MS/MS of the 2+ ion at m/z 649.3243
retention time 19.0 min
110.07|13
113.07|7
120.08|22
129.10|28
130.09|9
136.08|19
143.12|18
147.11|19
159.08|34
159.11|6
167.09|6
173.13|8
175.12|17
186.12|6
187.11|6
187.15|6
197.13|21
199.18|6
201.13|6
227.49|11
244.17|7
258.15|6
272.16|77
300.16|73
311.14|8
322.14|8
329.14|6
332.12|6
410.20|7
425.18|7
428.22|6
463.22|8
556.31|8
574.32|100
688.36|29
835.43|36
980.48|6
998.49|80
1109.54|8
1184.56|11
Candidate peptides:
#1 LE(cam)YFNPGSSVK, likely
#2 (cam)-LEYFNPGSSVK, long shot
The doubt is over which residue is modified.
Peak identities (top candidate): y6 = 574.32, y9 = 998.49, a2 = 272.16, b2 = 300.16, y8 = 835.43, y7 = 688.36, y1-H2O = 129.10, imm(F) = 120.08, imm(Y) = 136.08, y1 = 147.11, y10 = 1184.56, y1-NH3 = 130.09, b3 = 463.22, internal YF = 311.14, y6-H2O = 556.31, internal YFN = 425.18, internal SV-CO = 159.11, internal SV = 187.11, y9-H2O = 980.48, internal PGSS = 329.14, internal PGSSV = 428.22

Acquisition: The peptides come from proteins digested with trypsin. Spectra from Q Exactive HF, fragmentation method HCD.